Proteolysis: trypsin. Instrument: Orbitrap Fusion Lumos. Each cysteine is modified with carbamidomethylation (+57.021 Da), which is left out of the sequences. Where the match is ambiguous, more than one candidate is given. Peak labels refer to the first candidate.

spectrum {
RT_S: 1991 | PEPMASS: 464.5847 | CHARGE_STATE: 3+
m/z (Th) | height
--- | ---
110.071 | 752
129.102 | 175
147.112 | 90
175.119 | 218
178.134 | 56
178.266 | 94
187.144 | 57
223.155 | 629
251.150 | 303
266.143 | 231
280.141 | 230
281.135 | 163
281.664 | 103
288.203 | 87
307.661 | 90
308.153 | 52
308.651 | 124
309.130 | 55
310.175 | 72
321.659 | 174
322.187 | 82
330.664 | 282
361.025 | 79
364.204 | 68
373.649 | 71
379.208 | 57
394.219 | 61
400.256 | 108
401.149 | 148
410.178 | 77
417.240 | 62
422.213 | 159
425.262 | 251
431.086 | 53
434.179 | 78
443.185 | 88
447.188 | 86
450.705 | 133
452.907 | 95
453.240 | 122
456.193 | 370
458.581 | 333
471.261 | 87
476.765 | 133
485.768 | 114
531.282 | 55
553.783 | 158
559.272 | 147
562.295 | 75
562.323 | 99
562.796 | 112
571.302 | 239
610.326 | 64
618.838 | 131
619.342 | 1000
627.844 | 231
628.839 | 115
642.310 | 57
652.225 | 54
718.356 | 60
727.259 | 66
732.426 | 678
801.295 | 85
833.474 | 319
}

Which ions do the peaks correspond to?
110.071 imm. H, 175.119 y1, 223.155 a2, 251.150 b2, 280.141 b5^2+, 281.664 y4^2+, 288.203 y2, 309.130 internal GNH, 310.175 y5^2+, 321.659 b6-18^2+, 330.664 b6^2+, 394.219 a4, 410.178 internal GNHT, 417.240 y7^2+, 422.213 b4, 425.262 y3, 458.581 precursor-18^3+, 476.765 y8-18^2+, 485.768 y8^2+, 531.282 a5, 559.272 b5, 562.295 y10-18^2+, 562.323 y4, 571.302 y10^2+, 618.838 y11-18^2+, 619.342 y5, 627.844 y11^2+, 642.310 b6-18, 732.426 y6, 833.474 y7

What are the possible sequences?
- HIGNHTIGHHLR (0.99)

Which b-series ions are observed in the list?
b2, b4, b5 and b6.

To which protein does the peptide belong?
Increasing suppression factor 1 (ISF1, P32488), residues 72 to 83.

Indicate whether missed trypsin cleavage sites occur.
Zero missed sites.

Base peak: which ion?
At m/z 619.342: y5, corresponding to the last 5 residues (GHHLR), charge 1+.